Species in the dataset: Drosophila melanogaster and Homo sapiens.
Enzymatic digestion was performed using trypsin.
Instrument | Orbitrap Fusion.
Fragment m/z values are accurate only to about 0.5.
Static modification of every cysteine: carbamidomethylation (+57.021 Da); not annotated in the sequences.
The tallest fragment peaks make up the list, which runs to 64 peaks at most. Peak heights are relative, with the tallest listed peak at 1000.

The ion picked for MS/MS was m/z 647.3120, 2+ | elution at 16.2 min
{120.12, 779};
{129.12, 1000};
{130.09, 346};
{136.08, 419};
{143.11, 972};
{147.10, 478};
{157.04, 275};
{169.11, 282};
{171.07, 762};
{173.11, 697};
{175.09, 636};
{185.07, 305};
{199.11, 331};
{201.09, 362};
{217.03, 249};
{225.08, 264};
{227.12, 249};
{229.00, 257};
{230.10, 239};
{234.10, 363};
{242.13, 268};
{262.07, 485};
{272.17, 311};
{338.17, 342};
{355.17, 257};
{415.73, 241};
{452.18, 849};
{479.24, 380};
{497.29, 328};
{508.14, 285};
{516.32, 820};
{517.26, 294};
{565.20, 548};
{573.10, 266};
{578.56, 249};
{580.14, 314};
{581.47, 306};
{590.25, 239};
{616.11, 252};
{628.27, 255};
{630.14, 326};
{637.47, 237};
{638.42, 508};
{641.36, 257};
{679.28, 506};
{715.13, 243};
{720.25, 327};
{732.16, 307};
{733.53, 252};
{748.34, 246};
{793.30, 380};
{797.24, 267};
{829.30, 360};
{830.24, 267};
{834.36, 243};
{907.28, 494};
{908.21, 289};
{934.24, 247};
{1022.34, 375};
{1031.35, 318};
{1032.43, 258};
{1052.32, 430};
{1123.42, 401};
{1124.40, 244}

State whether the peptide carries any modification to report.
The answer is no.

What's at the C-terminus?
Arginine (R)

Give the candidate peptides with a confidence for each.
1) GLTDNNNLNYR	99%

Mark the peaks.
175.09 y1 +R
338.17 y2 +Y
452.18 y3 +N
565.20 y4 +L
679.28 y5 +N
793.30 y6 +N
907.28 y7 +N
1022.34 y8 +D
1123.42 y9 +T
171.07 b2 +GL
272.17 b3 +T
157.04 y1-H2O
143.11 a2
638.42 precursor-H2O^2+
136.08 immonium Y
908.21 y7 iso1
1124.40 y9 iso1

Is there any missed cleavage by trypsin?
Zero missed sites.